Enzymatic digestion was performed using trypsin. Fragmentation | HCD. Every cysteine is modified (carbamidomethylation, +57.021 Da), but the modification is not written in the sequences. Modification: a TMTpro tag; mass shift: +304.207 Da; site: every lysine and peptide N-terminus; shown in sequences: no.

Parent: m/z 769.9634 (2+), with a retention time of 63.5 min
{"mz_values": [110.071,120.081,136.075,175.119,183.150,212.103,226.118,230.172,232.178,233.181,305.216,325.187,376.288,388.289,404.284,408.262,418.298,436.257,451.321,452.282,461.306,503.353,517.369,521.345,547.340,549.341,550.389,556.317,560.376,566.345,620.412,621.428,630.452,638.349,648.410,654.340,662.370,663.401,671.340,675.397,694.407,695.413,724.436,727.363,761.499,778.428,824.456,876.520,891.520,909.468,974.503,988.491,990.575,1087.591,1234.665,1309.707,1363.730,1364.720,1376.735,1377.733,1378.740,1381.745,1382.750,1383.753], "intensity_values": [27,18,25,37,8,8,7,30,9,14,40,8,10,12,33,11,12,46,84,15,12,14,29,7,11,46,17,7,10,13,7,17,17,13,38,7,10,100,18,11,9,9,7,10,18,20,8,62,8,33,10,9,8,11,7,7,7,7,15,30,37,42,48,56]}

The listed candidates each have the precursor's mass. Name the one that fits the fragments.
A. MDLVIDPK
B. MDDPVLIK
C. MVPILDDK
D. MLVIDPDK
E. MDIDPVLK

Choice D, MLVIDPDK.

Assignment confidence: very high, 99%
Fragment ions: tag ion = 305.216, a1 = 408.262, b1 = 436.257, y1 = 451.321, a2 = 521.345, b2 = 549.341, y2 = 566.345, a3 = 620.412, b3 = 648.410, y3 = 663.401, b4 = 761.499, y4 = 778.428, b5 = 876.520, y5 = 891.520, y6 = 990.575